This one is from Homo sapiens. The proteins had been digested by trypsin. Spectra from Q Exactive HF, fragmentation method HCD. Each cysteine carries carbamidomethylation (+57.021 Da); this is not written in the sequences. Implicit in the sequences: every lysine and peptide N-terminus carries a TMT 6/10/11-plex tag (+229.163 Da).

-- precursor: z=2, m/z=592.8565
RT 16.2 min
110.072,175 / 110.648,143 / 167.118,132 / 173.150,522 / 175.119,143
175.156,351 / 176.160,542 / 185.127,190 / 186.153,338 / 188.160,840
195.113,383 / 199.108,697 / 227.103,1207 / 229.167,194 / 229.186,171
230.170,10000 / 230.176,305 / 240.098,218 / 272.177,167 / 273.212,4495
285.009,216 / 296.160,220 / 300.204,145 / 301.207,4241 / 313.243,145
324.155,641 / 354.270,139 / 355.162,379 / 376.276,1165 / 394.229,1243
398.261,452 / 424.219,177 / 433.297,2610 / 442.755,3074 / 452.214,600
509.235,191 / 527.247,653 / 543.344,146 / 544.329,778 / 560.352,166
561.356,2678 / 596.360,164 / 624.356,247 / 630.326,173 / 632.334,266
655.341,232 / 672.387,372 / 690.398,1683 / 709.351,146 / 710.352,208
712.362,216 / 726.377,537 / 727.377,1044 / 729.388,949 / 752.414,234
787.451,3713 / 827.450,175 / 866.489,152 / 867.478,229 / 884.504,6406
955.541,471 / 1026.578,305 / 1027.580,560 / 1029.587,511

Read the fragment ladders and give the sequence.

Neutral precursor mass: 1183.698 Da, from m/z 592.8565 at charge 2+.

From a start of water plus a proton (19.018), the y ions read from the C-terminal end:
y1 376.276: +357.258 = K(+229.16)
y2 433.297: +57.021 = G
y3 561.356: +128.059 = Q
y4 690.398: +129.042 = E
y5 787.451: +97.053 = P
y6 884.504: +97.053 = P
Last y -> MH+ (whole peptide): 300.20 = A with the terminal +229.16

b series, N-terminal end first, starting from the mass of a proton (1.007):
b1 301.207: +300.200 = A with the terminal +229.16
b2 398.261: +97.054 = P
b4 624.356: +226.095 = a gap consistent with E + P
b5 752.414: +128.058 = Q
MH+ less water exceeds the last b ion by 414.28, corresponding to a gap consistent with G + K(+229.16)

Match: APPEQGK, calculated mass 1183.697 Da.

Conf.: 0.99
Fragment annotation: 167.12 internal PP-CO | 195.11 internal PP | 199.11 internal PE-CO | 227.10 internal PE | 230.17 whole tag | 273.21 a1 | 301.21 b1 | 324.16 internal PPE | 355.16 internal PEQ | 376.28 y1 | 394.23 y5(2+) | 398.26 b2 | 433.30 y2 | 442.76 y6(2+) | 452.21 internal PPEQ | 509.24 internal PPEQG | 543.34 y3-H2O | 544.33 y3-NH3 | 561.36 y3 | 596.36 a4 | 624.36 b4 | 672.39 y4-H2O | 690.40 y4 | 752.41 b5 | 787.45 y5 | 866.49 y6-H2O | 867.48 y6-NH3 | 884.50 y6